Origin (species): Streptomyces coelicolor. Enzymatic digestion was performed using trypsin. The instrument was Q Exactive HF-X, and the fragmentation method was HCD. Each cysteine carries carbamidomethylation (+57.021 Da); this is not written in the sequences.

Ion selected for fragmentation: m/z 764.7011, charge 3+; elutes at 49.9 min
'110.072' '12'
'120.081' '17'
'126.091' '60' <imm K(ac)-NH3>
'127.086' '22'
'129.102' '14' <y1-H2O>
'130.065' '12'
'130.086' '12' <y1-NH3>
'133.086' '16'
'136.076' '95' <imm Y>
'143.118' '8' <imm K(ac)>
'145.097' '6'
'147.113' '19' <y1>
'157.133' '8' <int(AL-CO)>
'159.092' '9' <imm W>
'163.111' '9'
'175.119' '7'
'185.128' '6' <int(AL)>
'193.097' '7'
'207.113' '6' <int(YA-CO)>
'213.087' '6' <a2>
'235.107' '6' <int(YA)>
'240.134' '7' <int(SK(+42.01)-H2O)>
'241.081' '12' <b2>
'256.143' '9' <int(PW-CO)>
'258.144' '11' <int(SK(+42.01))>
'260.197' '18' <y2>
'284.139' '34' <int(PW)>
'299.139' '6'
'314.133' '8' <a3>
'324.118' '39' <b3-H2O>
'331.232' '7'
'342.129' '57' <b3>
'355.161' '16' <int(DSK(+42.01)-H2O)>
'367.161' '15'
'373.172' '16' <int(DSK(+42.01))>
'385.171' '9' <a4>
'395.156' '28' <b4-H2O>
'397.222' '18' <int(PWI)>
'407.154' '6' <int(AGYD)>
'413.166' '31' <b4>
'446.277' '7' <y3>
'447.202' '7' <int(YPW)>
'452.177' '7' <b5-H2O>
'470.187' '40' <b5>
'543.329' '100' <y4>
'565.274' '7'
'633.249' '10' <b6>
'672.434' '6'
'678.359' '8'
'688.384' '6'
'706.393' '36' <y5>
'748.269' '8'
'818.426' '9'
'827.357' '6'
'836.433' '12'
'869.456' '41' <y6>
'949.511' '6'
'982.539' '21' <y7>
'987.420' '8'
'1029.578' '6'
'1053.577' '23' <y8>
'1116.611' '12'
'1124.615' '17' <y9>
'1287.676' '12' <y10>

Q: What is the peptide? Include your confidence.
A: (-17.03)-QETAGYDSK(+42.01)YAALYYPWIK (0.99)